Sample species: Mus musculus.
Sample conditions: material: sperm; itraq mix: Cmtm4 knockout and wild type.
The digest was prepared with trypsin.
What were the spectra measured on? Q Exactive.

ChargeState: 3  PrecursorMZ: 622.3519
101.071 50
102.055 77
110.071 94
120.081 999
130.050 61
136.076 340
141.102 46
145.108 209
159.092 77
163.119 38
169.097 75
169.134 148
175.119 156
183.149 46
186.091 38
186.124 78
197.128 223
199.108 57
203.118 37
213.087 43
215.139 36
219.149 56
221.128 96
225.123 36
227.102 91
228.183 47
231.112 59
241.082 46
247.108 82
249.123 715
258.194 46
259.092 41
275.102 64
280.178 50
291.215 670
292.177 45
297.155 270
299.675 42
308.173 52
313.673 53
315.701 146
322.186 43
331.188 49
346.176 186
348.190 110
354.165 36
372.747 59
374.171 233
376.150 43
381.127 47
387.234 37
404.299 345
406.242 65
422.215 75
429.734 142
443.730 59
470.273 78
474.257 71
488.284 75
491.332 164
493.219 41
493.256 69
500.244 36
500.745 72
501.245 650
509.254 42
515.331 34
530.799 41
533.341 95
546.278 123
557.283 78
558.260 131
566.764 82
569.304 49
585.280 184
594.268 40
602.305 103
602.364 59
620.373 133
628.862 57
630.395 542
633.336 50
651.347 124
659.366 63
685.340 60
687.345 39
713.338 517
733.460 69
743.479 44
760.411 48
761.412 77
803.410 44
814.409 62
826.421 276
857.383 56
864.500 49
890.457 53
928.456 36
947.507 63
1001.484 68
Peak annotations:
- y1 +K[iTRAQ4plex], 291.215
- y2 +L, 404.299
- y3 +E, 533.341
- y4 +P, 630.395
- y4(2+), 315.701
- y5 +I, 743.479
- b1 +[iTRAQ4plex]-Y, 308.173
- b2 +N, 422.215
- b3 +Y, 585.280
- b4 +Q, 713.338
- b5 +I, 826.421
- y3-H2O, 515.331
- a1, 280.178
- a3, 557.283
- a4, 685.340
- PAQ internal, 297.155
- immonium Q, 101.071
- immonium E, 102.055
- immonium Y, 136.076
- cleaved tag, 145.108
Peptide: [iTRAQ4plex]-YNYQIPAQIPELK[iTRAQ4plex] [99%]
Elemental formula: C82[13C]6H137N19[15N]2O23
Precursor error: +0.0 ppm
Cleavages seen: 10 of 12
Protein: Testis-expressed protein 26 (Tex26, Q0VB26)
Residues whose order the peaks leave open: P6-Q8